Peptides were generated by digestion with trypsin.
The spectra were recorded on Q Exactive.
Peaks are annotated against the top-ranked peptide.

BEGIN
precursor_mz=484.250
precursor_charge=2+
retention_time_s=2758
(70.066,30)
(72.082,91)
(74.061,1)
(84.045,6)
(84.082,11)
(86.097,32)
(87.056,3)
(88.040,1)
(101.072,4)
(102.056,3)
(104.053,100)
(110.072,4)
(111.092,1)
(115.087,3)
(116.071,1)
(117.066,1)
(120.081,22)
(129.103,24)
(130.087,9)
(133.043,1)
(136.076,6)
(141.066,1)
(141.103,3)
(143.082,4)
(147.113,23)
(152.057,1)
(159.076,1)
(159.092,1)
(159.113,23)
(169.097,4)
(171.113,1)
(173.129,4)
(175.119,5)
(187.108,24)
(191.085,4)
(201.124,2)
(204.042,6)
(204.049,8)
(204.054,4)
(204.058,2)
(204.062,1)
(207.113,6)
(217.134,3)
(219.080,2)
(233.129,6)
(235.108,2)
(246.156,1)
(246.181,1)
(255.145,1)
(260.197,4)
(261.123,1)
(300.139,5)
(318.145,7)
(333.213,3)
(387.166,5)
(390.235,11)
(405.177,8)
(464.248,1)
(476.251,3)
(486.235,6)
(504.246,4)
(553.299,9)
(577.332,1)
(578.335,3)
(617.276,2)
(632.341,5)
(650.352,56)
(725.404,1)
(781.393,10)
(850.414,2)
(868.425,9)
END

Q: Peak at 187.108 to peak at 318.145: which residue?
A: For a gap of 131.037, the match is methionine (M), with residue mass 131.040.

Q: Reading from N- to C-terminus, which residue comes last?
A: K = lysine.

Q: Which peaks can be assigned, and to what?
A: y1 at 147.113; y2 at 246.181; y3 at 333.213; y4 at 390.235; y5 at 553.299; y6 at 650.352; y7 at 781.393; y8 at 868.425; b2 at 187.108; b3 at 318.145; y1-H2O at 129.103; y1-NH3 at 130.087; y6-H2O at 632.341; y8-H2O at 850.414; b2-H2O at 169.097; b3-H2O at 300.139; b6-H2O at 617.276; a2 at 159.113; internal-SM-CO at 191.085; internal-SM at 219.080; internal-PY-CO at 233.129; internal-PY at 261.123; internal-PYGS at 405.177; internal-PYGSV at 504.246; immonium P at 70.066; immonium V at 72.082; immonium K-NH3 at 84.082; immonium M at 104.053; immonium Y at 136.076

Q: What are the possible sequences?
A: VSMPYGSVK (near certain)

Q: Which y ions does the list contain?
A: y1, y2, y3, y4, y5, y6, y7 and y8.

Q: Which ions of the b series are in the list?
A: b2 and b3.

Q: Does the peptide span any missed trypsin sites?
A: Zero.

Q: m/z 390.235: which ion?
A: Ion: y4. m/z: 390.235. Corresponds to the last 4 residues (GSVK), charge 1+.